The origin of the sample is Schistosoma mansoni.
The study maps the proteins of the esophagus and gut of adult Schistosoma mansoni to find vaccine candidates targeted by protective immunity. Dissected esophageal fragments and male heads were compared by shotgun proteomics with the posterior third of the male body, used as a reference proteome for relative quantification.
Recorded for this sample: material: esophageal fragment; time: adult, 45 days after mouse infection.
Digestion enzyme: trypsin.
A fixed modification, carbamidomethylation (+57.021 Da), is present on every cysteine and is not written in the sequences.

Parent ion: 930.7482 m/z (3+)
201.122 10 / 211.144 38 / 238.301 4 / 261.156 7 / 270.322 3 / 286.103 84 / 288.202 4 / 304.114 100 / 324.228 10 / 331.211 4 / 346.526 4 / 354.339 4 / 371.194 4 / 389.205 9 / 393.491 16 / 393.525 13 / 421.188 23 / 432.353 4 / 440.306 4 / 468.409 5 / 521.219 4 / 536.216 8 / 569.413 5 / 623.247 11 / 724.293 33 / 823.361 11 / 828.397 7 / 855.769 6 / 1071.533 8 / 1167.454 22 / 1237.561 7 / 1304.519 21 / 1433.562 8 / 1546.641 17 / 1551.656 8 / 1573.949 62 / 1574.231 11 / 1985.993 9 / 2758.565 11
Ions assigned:
261.156,y2
421.188,y3
536.216,y4
623.247,y5
724.293,y6
823.361,y7
1167.454,y10
1304.519,y11
1433.562,y12
1546.641,y13
304.114,b3
286.103,b3-H2O
201.122,internal IS
211.144,internal LP
324.228,internal LPI
371.194,internal EQL
Peptide matches:
* STDLPIISCEQLEHNDDVTSDCNK (fairly confident)
Molecular formula: C112H180N32O47S2; Explained intensity: 66%; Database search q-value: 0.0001; Observed mass: 2789.223 Da